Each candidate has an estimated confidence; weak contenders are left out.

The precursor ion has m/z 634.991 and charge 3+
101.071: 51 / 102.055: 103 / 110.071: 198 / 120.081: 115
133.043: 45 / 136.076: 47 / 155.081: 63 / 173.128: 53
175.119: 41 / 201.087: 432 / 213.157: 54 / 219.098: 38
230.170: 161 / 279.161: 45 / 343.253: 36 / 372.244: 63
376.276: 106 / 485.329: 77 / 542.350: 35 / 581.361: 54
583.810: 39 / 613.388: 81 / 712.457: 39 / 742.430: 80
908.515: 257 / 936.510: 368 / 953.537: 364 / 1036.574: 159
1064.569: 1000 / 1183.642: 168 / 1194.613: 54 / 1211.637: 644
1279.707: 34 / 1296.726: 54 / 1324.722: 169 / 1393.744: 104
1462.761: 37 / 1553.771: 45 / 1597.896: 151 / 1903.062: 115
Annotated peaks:
101.071,imm(Q)
102.055,imm(E)
110.071,imm(H)
120.081,imm(F)
133.043,imm(C(cam))
201.087,y2-H2O
219.098,y2
230.170,intact tag
372.244,b2
485.329,b3
613.388,b4
742.430,b5
908.515,a7
936.510,b7
1036.574,a8
1064.569,b8
1183.642,a9
1194.613,b9-NH3
1211.637,b9
1296.726,a10
1324.722,b10
1553.771,b12-H2O
Peptide candidates:
  [TMT6plex]-AALQEGHQFLC[Carbamidomethyl]SIEA (0.99)
Elemental formula: C80[13C]4H132N21[15N]O26S
Explained intensity: 75%
From protein: Bis(5'-nucleosyl)-tetraphosphatase [asymmetrical] (NUDT2, P50583)
Location: 133-147
Measured neutral mass: 1901.951 Da

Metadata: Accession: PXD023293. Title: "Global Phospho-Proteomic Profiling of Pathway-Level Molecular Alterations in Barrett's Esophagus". Sample species: Homo sapiens. Protein digestion was performed with trypsin. These spectra were measured on Q Exactive HF-X. Charge deconvolution was applied to those fragments whose charge was readable.